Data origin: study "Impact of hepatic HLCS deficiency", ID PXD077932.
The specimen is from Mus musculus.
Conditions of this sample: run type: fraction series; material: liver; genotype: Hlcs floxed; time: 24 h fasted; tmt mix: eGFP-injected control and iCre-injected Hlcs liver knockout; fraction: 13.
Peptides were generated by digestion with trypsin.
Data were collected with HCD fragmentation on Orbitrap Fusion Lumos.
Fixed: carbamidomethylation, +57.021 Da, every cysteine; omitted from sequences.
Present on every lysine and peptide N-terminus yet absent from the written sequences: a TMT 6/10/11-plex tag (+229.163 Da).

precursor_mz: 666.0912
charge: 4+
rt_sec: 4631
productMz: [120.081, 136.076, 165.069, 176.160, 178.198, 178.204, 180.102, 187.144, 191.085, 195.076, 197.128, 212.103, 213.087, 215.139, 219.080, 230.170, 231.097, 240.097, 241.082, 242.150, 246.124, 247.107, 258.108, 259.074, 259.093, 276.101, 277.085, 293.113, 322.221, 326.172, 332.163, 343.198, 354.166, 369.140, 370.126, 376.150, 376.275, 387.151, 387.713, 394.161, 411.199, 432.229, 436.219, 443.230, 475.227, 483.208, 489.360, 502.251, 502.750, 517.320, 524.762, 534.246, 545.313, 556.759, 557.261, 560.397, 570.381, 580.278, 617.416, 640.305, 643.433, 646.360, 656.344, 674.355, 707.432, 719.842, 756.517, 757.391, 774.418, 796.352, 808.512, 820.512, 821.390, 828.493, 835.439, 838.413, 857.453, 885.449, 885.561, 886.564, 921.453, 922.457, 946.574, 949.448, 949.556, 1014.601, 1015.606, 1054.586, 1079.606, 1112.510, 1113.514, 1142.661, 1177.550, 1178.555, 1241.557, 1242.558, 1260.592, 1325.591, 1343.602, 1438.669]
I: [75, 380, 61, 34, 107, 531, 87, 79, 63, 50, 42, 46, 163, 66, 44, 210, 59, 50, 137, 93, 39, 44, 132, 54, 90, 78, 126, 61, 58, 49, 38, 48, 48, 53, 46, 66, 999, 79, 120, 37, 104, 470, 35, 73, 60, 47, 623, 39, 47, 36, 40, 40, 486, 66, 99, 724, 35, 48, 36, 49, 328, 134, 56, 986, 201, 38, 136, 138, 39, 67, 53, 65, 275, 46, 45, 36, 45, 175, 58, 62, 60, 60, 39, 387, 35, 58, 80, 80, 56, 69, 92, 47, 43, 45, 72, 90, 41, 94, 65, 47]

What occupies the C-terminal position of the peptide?
Lysine, symbol K.

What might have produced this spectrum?
SDLEM[Oxidation]QYETLQEELM[Oxidation]ALK
Probability correct: 99%

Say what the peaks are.
imm. Y: 136.076
int TL-CO: 187.144
int M[Oxidation]A-CO: 191.085
int TL-H2O: 197.128
int ET-H2O: 213.087
int TL: 215.139
int M[Oxidation]A: 219.080
whole tag: 230.170
int ET: 231.097
int QE-H2O: 240.097
int EE-H2O: 241.082
int LQ: 242.150
int QE: 258.108
int EM[Oxidation]-H2O: 259.074
int EE: 259.093
int M[Oxidation]Q: 276.101
int EM[Oxidation]: 277.085
int YE: 293.113
int LM[Oxidation]A: 332.163
int TLQ: 343.198
int QEE-H2O: 369.140
int YET-H2O: 376.150
y1: 376.275
int QEE: 387.151
int YET: 394.161
b2: 432.229
y2: 489.360
a3: 517.320
b3: 545.313
y3: 560.397
y4-CH4SO: 643.433
a4: 646.360
b4-H2O: 656.344
b4: 674.355
y4: 707.432
y5-CH4SO: 756.517
b5-CH4SO: 757.391
y5: 820.512
b5: 821.390
b6-CH4SO: 885.449
y6-CH4SO: 885.561
y6-CH4SO isotope: 886.564
a6: 921.453
a6 isotope: 922.457
b6: 949.448
y6: 949.556
y7-CH4SO: 1014.601
b7: 1112.510
b7 isotope: 1113.514
y8-CH4SO: 1142.661
b8-CH4SO: 1177.550
b8-CH4SO isotope: 1178.555
b8: 1241.557
b8 isotope: 1242.558
b10-NH3: 1438.669

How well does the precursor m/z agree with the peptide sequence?
The m/z calculates to 666.0905, so the error is +1.0 ppm.

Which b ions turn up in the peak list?
b2, b3, b4, b5, b6, b7 and b8.

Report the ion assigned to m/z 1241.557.
The peak at m/z 1241.557 is assigned to b8, which represents the first 8 residues (SDLEMQYE), charge 1+.

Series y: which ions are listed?
y1, y2, y3, y4, y5 and y6.